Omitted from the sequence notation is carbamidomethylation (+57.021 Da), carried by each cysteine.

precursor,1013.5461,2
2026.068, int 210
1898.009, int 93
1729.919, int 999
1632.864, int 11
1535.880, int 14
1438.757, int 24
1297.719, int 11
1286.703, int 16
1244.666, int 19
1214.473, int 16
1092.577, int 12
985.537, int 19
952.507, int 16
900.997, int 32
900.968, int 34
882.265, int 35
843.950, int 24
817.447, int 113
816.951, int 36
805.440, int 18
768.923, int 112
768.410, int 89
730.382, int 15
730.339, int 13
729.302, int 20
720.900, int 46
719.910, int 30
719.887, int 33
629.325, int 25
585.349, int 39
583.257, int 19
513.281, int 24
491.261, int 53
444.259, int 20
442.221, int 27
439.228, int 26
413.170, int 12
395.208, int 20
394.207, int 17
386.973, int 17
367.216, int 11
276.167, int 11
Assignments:
276.167,y2 +TR
444.259,y4 +PA
629.325,y6 +AN
730.382,y7 +T
1244.666,y13
1438.757,y15 +PP
719.887,y15^2
768.410,y16^2 +P
1632.864,y17 +P
816.951,y17^2
1729.919,y18 +P
900.997,y19^2 +A
1898.009,y20 +P
394.207,b5
491.261,b6 +P
952.507,b11
2026.068,precursor
Candidate peptides:
* GAPAPPPPPVASSAVTANPATR (almost certain, 99%)
Mods: none
Chemical formula: C89H144N26O28
Explained intensity: 70%
Bond coverage: 12 of 21
Taxon: Chlamydomonas reinhardtii
Neutral mass: 2025.078 Da
Order not shown by the fragments: G1-A2, V10-A11, S12-V15, A17-N18, P19-A20, T21-R22

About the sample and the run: The sample was taken from Chlamydomonas reinhardtii. Sample conditions: material: purified mitochondria; extract: immunoprecipitation eluate. The protease used was trypsin. Instrument of acquisition: Q Exactive.